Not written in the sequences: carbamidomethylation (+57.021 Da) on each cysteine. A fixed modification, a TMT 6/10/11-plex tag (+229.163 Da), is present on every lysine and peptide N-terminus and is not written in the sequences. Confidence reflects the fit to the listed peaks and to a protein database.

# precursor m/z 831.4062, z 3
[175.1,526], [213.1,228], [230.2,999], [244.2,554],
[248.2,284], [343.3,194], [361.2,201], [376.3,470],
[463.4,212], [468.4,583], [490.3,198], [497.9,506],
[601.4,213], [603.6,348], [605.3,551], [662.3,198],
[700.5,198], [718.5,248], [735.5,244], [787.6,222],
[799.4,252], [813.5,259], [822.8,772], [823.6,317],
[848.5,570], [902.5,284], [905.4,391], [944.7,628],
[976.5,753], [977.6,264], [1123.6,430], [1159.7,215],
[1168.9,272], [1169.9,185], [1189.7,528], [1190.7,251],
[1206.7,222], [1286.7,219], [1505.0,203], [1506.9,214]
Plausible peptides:
* MEDGADGAFYPDEIQRPPVR (99%)
PTMs: only the fixed ones; Theoretical neutral mass: 2491.2005 Da; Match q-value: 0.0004; Stretches of unproven order: A5-D6, P11-D12, E13-R16, P17-V19
Peaks accounted for:
175.1 y1+
361.2 b1+
468.4 y4+
490.3 b2+
497.9 y8++
603.6 y10++
605.3 b3+
662.3 b4+
735.5 y6-NH3+
822.8 y14++
848.5 b6+
905.4 b7+
944.7 y17++
976.5 b8+
1123.6 b9+
1159.7 b19++
1189.7 y10-NH3+
1190.7 y10-NH3+ isotope
1206.7 y10+
1286.7 b10+

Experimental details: The sample is from Homo sapiens. Digestion was done with trypsin. Acquisition details: instrument Orbitrap Fusion, fragmentation HCD. Fragment tolerance: 0.5 m/z.